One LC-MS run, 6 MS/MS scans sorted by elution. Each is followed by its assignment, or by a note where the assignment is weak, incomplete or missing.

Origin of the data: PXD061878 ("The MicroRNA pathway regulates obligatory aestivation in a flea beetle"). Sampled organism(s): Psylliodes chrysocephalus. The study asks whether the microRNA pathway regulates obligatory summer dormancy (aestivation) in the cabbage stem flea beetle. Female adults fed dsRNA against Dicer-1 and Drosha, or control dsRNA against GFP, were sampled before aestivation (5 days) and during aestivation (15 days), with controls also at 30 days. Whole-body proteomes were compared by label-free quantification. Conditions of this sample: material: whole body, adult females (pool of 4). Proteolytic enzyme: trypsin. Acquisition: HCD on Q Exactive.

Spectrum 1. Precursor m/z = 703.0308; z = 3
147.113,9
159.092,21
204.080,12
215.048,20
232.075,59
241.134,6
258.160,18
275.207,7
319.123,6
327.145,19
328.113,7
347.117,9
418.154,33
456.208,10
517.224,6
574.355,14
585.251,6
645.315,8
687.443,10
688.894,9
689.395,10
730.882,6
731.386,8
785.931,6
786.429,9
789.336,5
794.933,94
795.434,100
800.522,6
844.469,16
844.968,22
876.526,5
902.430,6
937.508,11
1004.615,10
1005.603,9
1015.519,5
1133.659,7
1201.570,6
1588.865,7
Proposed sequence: no confident match

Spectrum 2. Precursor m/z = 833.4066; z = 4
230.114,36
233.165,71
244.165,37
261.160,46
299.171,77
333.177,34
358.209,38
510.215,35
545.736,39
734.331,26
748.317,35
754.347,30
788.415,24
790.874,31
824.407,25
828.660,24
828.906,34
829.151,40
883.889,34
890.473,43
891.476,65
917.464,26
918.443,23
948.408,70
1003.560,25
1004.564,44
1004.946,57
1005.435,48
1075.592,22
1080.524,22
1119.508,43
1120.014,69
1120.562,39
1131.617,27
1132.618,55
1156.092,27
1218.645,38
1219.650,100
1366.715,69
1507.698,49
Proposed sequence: C(cam)KDDVYTHAYTLIIKPDNTYEVQIDGEK picked at isotope +2
Probability: 90%
Could also be: -
Annotation: {"y3": 333.177, "y7": 788.415, "y8": 917.464, "y9": 1080.524, "y13": 1507.698, "y13²⁺": 754.347, "b8²⁺": 510.215, "b9²⁺": 545.736, "b12²⁺": 734.331, "b13²⁺": 790.874, "precursor-NH3⁴⁺": 828.660, "precursor-NH3⁴⁺ M+1": 828.906, "precursor-NH3⁴⁺ M+2": 829.151}

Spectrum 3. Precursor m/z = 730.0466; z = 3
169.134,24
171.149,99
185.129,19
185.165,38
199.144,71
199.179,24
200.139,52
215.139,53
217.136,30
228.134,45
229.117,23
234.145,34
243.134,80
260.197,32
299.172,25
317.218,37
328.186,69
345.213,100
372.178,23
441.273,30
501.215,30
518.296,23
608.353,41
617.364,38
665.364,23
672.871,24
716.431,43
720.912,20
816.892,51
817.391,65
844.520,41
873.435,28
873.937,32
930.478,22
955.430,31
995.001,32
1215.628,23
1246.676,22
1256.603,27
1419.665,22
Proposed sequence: VVELIGGVYSTLSFEKDDSK picked at isotope +2
Probability: 90%
Could also be: -
Annotation: {"y2": 234.145, "y8": 955.430, "y11": 1256.603, "y12": 1419.665, "y15²⁺": 816.892, "y16²⁺": 873.435, "b2": 199.144, "b3": 328.186, "b4": 441.273, "a2": 171.149, "internal-IGG": 228.134, "y15²⁺ M+1": 817.391, "y16²⁺ M+1": 873.937}

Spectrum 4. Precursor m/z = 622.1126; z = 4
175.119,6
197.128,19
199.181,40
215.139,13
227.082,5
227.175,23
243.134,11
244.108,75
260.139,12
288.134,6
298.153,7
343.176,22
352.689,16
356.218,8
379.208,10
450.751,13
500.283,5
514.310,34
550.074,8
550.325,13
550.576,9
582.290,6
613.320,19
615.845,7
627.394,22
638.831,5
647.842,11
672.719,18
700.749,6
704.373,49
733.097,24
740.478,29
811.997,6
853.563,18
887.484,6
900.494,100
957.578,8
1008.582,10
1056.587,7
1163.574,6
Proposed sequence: LLELPYTNKDLSMIIILPNKR picked at isotope +1
Probability: 90%
Could also be: -
Annotation: {"y1": 175.119, "y4": 514.310, "y5": 627.394, "y6": 740.478, "y7": 853.563, "y17³⁺": 672.719, "b2": 227.175, "b3": 356.218, "a2": 199.181}

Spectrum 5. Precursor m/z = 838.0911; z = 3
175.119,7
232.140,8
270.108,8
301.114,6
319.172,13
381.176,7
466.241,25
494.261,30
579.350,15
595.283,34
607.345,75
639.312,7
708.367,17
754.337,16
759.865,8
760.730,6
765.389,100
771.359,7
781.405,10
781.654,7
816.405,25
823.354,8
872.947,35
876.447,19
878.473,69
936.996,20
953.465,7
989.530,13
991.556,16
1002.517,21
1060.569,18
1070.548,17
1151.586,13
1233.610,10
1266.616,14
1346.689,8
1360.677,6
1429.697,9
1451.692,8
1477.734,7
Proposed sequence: LPPDALPGDLAGQDC(cam)ILGLEFSGR picked at isotope +1
Probability: 99%
Could also be: -
Annotation: {"y1": 175.119, "y2": 232.140, "y3": 319.172, "y4": 466.241, "y5": 595.283, "y6": 708.367, "y7": 765.389, "y8": 878.473, "y9": 991.556, "y10": 1151.586, "y11": 1266.616, "y13": 1451.692, "b5": 494.261, "b6": 607.345, "b9": 876.447, "b10": 989.530, "b11": 1060.569, "b14": 1360.677, "a6": 579.350, "internal-PGD": 270.108, "internal-GQD": 301.114, "internal-PPDA": 381.176}

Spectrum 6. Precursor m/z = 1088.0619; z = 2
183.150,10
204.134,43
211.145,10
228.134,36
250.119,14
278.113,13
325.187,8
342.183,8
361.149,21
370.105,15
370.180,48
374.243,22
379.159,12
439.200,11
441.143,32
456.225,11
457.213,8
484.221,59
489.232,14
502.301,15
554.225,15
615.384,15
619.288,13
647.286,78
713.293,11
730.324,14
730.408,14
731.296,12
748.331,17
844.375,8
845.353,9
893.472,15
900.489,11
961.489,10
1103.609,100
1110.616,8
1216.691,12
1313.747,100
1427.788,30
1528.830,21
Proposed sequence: C(pyrocam)LLNYTNPLPLYDIQGIGK
Probability: 70%
Could also be: another sequence or form (confidence 30%)
Annotation: {"y2": 204.134, "y4": 374.243, "y5": 502.301, "y6": 615.384, "y7": 730.408, "y8": 893.472, "y10": 1103.609, "y11": 1216.691, "y12": 1313.747, "y13": 1427.788, "y14": 1528.830, "b3": 370.180, "b4": 484.221, "b5": 647.286, "b6": 748.331, "b6-H2O": 730.324, "b7-H2O": 844.375, "b7-NH3": 845.353, "a3": 342.183, "a4": 456.225, "a5": 619.288, "internal-PL-CO": 183.150, "internal-PL": 211.145, "internal-LN": 228.134, "internal-NY-CO": 250.119, "internal-NY": 278.113, "internal-NPL": 325.187, "internal-NYT-H2O": 361.149, "internal-NYT": 379.159, "internal-PLYD": 489.232}